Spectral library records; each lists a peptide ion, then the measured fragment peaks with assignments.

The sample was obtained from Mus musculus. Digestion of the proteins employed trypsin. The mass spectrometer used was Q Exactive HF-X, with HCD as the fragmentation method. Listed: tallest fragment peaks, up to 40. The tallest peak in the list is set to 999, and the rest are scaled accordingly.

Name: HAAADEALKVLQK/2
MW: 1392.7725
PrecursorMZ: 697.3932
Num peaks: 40
110.072 769 imm. H
129.102 562 y1-18
136.076 253
147.113 190 y1
175.119 237
181.109 305 a2
209.103 999 b2
258.108 119 int. AAD
258.145 125 y2-17
262.130 152 b3-18
275.171 106 y2
280.141 163 b3
310.177 71
351.177 88 b4
360.236 73
388.255 148 y3
466.202 91 b5
487.324 82 y4
503.769 74 b10^2
514.795 58
515.292 63
524.259 81
531.291 112
676.963 107
688.390 110 precursor-18^2
688.890 113 precursor-18^2 M+1
779.369 164 b8
780.362 79
798.442 80
907.470 60 b9
928.584 57 y8
949.520 69
988.519 60 b10-18
1006.535 58 b10
1028.573 63
1043.612 60 y9
1114.644 80 y10
1119.615 72 b11
1185.684 246 y11
1256.727 91 y12
Est. probability: 0.99